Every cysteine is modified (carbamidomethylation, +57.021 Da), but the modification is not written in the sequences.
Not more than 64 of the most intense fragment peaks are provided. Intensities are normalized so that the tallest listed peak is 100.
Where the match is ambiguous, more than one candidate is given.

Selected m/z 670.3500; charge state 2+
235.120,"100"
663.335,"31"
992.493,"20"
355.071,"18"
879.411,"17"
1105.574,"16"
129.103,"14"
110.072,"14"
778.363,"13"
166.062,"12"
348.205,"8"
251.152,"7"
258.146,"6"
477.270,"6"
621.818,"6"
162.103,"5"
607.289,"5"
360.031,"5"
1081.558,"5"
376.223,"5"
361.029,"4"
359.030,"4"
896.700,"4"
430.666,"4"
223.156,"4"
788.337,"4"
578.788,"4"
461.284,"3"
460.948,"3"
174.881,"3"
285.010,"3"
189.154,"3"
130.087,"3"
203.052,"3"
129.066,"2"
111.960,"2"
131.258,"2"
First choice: PHLLTN(deam)GETTQK
Reliability: 0.99
Modified residues: deamidation on N6 | Molecular formula: C57H94N16O21 | Monoisotopic mass: 1338.6779 Da | Backbone bonds with an ion: 8 of 11 | Protein: Drebrin (DBN1, Q16643) | Protein positions: 577-588 | Protein's organism: Homo sapiens | Order taken from the database: G7-E8, T10-K12
Fragment ions: {"110.072": "immonium H", "129.103": "y1-H2O", "130.087": "y1-NH3", "223.156": "HL-CO internal", "235.120": "b2", "251.152": "HL internal", "258.146": "y2-NH3", "348.205": "b3", "376.223": "y3", "477.270": "y4", "621.818": "y11^2+", "663.335": "y6", "778.363": "y7", "879.411": "y8", "992.493": "y9", "1105.574": "y10"}

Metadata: The material is from Homo sapiens. The data were collected using HCD fragmentation.